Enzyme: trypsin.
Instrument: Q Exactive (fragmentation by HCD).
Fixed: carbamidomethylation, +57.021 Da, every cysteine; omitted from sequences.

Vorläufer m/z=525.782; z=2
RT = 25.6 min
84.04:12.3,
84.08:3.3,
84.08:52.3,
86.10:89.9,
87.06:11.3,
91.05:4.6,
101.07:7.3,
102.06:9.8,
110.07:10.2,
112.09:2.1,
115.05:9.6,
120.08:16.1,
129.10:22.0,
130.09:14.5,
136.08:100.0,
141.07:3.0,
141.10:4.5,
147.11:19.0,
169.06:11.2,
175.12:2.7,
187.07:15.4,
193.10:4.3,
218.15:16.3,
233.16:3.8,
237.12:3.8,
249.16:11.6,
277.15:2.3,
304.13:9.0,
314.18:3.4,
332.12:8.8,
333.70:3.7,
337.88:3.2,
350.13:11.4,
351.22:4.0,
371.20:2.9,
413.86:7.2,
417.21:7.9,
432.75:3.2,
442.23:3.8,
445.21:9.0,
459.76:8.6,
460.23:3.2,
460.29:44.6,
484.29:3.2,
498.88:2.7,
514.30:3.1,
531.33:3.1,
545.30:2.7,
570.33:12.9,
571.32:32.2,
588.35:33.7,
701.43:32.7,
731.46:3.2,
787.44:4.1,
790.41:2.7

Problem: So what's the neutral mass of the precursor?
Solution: The neutral mass is 1049.549 Da, from (m/z − 1.00728) × 2.

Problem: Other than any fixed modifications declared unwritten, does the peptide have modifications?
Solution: Yep: a diglycine remnant of ubiquitin on K6.

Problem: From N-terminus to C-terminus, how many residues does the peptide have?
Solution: Peptide length = 8 residues.

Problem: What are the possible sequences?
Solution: EGYLQK[GG]AK
Conf.: 99%

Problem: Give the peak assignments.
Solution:
136.08 → imm. Y
86.10 → imm. L/I
84.08 → imm. K-NH3
460.29 → y3
588.35 → y4
701.43 → y5
571.32 → y4-NH3
129.10 → y1-H2O
147.11 → y1
218.15 → y2
187.07 → b2
130.09 → y1-NH3
570.33 → y4-H2O
84.04 → imm. E-H2O
249.16 → internal YL-CO
350.13 → b3
169.06 → b2-H2O
102.06 → a1
445.21 → b4-H2O
332.12 → b3-H2O
417.21 → b6++
101.07 → imm. Q
351.22 → y5++
314.18 → internal K[GG]A
484.29 → internal LQK[GG]
432.75 → y6++
371.20 → internal QK[GG]
277.15 → internal YL

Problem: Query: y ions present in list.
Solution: y1, y2, y3, y4, y5 and y6.

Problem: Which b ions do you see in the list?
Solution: b2, b3 and b6.

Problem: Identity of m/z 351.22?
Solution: The ion observed at m/z 351.22 is y5++. It represents the last 5 residues (LQKAK), charge 2+.

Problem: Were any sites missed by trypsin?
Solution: No missed cleavages.